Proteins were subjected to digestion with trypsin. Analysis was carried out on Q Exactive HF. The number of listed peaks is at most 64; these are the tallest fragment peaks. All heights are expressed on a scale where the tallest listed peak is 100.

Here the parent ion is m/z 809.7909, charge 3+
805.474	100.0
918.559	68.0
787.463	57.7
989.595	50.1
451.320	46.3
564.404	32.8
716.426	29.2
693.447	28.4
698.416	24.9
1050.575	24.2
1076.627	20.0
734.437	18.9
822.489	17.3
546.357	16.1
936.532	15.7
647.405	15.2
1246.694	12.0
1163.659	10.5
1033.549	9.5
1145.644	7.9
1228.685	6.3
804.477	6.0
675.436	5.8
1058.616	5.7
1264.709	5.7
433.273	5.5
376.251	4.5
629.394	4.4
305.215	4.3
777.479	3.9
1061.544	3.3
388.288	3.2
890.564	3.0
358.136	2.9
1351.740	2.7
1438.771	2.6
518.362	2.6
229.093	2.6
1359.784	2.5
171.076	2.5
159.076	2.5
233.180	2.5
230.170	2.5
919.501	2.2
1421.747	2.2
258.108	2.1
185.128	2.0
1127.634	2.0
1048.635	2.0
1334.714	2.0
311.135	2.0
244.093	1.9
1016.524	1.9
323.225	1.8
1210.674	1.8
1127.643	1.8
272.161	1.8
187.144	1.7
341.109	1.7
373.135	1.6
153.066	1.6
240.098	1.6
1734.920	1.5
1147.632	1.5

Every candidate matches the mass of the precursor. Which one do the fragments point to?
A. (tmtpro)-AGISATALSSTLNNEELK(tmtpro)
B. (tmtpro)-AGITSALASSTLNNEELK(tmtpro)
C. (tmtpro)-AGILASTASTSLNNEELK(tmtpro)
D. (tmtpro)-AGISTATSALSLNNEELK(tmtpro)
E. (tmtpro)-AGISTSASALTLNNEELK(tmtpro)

Candidate B. The matched b and y ions number 17 for A, 20 for B, 17 for C, 14 for D and 13 for E.

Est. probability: 99%
Marked peaks: 451.32 is y1; 564.40 is y2; 693.45 is y3; 822.49 is y4; 936.53 is y5; 1050.58 is y6; 1351.74 is y9; 1438.77 is y10; 376.25 is b1; 433.27 is b2; 546.36 is b3; 647.41 is b4; 734.44 is b5; 805.47 is b6; 918.56 is b7; 989.60 is b8; 1076.63 is b9; 1163.66 is b10; 1264.71 is b11; 1734.92 is b15; 675.44 is y3-H2O; 804.48 is y4-H2O; 919.50 is y5-NH3; 1033.55 is y6-NH3; 1334.71 is y9-NH3; 1421.75 is y10-NH3; 629.39 is b4-H2O; 716.43 is b5-H2O; 787.46 is b6-H2O; 1058.62 is b9-H2O; 1145.64 is b10-H2O; 1246.69 is b11-H2O; 1359.78 is b12-H2O; 518.36 is a3; 777.48 is a6; 890.56 is a7; 1048.64 is a9; 159.08 is SA internal; 185.13 is AL internal; 229.09 is NN internal; 244.09 is NE internal; 272.16 is GIT internal; 358.14 is NNE internal; 373.14 is NEE internal; 305.22 is cleaved tag